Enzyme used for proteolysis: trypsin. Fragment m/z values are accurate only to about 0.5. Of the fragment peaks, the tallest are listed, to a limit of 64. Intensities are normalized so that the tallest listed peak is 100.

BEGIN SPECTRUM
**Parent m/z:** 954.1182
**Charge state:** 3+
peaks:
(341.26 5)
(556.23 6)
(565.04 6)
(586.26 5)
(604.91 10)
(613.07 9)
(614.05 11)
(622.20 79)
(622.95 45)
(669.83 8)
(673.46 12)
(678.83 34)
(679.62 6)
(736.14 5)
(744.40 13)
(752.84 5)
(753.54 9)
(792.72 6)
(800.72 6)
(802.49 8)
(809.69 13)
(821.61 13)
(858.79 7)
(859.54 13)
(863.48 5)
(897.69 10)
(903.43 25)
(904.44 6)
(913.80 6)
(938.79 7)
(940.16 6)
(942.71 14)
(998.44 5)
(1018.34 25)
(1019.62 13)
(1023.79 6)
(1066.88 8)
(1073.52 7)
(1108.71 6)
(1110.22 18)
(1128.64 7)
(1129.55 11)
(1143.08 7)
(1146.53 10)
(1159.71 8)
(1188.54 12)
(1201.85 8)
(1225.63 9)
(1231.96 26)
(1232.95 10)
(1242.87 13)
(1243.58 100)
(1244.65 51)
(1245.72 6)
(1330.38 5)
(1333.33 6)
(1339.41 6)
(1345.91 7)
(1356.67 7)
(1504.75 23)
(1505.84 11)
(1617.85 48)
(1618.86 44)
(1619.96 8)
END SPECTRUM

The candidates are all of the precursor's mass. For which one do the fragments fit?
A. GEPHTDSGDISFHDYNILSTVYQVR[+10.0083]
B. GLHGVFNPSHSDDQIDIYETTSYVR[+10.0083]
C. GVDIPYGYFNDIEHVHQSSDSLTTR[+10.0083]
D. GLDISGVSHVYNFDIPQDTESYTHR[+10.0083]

Selected: D, GLDISGVSHVYNFDIPQDTESYTHR[+10.0083]. How many b and y ions match? 5 for A, 5 for B, 4 for C and 25 for D.

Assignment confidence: confident, 99%
Ions assigned: 1243.58 (y10); 622.20 (b12 2+); 1244.65 (y10 isotope); 1617.85 (b15); 678.83 (y11 2+); 1231.96 (y21 2+); 1018.34 (y8); 903.43 (y7); 1504.75 (b14); 1110.22 (y18 2+); 821.61 (y21 3+); 809.69 (b15 2+ or y13 2+); 1188.54 (y20 2+); 673.46 (y5); 1505.84 (b14 isotope); 1146.53 (y9); 897.69 (y23 3+); 613.07 (b12-H2O 2+); 1225.63 (y10-H2O or b12-NH3); 802.49 (y6); 1159.71 (y19 2+); 1356.67 (y11); 1128.64 (b11); 1345.91 (y23 2+); 904.44 (y7 isotope); 752.84 (b14 2+); 586.26 (y4)